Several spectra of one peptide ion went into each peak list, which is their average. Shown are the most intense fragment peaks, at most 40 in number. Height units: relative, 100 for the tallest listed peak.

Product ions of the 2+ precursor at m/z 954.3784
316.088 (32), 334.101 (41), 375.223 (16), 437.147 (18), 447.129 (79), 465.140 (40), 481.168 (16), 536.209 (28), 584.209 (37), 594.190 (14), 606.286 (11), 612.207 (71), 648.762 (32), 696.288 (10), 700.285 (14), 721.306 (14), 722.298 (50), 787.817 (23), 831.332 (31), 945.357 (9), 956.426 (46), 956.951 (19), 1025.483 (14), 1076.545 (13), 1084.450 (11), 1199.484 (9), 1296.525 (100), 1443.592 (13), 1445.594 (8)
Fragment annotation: 375.223 [y3 +IDK] | 606.286 [y5 +C(cam)A] | 721.306 [y6 +D] | 1084.450 [y9 +ESF] | 1199.484 [y10 +D] | 1296.525 [y11 +P] | 648.762 [y11(2+)] | 1443.592 [y12 +F] | 722.298 [y12(2+)] | 787.817 [y13(2+) +M] | 831.332 [y14(2+) +S] | 334.101 [b3 +DMS] | 465.140 [b4 +M] | 612.207 [b5 +F] | 316.088 [b3-18] | 447.129 [b4-18] | 594.190 [b5-18] | 437.147 [a4] | 584.209 [a5] | 945.357 [p-18(2+)]
Hits:
#1 DMSMFPDESFDC(cam)AIDK, 99%
Modifications: carbamidomethylation on C12; Theoretical neutral mass: 1906.7423 Da; Bond coverage: 9 of 15

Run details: The sample comes from Zea mays. Fragmentation by CID.